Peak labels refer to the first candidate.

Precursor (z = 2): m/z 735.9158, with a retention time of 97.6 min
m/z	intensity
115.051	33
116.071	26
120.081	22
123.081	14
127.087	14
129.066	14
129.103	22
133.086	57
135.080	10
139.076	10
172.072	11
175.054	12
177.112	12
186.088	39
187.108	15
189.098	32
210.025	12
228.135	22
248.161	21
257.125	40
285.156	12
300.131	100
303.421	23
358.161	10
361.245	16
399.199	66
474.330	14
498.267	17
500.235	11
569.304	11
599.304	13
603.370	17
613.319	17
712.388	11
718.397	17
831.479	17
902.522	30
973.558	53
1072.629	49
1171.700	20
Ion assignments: 248.161 is y2 +TK, 361.245 is y3 +I, 474.330 is y4 +I, 603.370 is y5 +E, 718.397 is y6 +D, 831.479 is y7 +L, 902.522 is y8 +A, 973.558 is y9 +A, 1072.629 is y10 +V, 1171.700 is y11 +V, 115.051 is b1 +(carb)-A, 172.072 is b2 +G, 300.131 is b3 +Q, 399.199 is b4 +V, 498.267 is b5 +V, 569.304 is b6 +A, 129.103 is y1-18, 186.088 is int(GQ), 228.135 is int(QV), 285.156 is int(GQV), 358.161 is int(LDE)
Call: (carb)-AGQVVAALDEIITK (0.85)
Formula: C64H111N17O22 | Error: +5.5 ppm | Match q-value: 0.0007 | Protein match: Lipoprotein (NITINOP_3367, A0A0S4L2Q8) | Species: Candidatus Nitrospira | Residues the ladder does not order: T13-K14

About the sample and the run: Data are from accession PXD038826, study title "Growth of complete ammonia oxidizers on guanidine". The analysed material came from Candidatus Nitrospira inopinata. Proteins were cut into peptides with trypsin. Instrument and fragmentation method: Q Exactive HF, HCD.